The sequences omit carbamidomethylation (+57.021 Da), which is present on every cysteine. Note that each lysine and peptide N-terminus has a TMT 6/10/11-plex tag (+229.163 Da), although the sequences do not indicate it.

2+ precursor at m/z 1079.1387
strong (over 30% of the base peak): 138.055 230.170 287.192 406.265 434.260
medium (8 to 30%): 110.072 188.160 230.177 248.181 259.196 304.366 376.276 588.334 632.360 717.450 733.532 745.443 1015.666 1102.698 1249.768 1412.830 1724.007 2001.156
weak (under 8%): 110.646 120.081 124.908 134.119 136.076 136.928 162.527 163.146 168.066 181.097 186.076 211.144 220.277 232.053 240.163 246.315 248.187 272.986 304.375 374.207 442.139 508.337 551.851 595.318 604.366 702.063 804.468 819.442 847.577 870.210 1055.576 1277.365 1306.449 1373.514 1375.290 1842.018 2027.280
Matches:
* GFPTIYFSPANKK - 0.99
Mods: only the fixed ones | Elemental formula: C95[13C]12H164N19[15N]3O24 | Precursor mass error: +1.2 ppm | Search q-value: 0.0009 | Taxon: Homo sapiens | Neutral mass: 2156.263 Da | Order not fixed by the main ion series: P3-T4, P9-A10
Ions assigned: y1 376.28; y2 733.53; y3 847.58; y5 1015.67; y6 1102.70; y6(2+) 551.85; y7 1249.77; y8 1412.83; y11 1724.01; b1 287.19; b2 434.26; b4 632.36; b5 745.44; b7 1055.58; a1 259.20; a2 406.27; a4 604.37; a5 717.45; imm F 120.08; imm Y 136.08; intact tag 230.17

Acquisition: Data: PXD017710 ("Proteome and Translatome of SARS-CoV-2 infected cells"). The sample under study is from Homo sapiens. The sample: run type: fraction series; material: cells; fraction: 8. Digestion: trypsin. How were the spectra acquired? On Q Exactive HF, using HCD.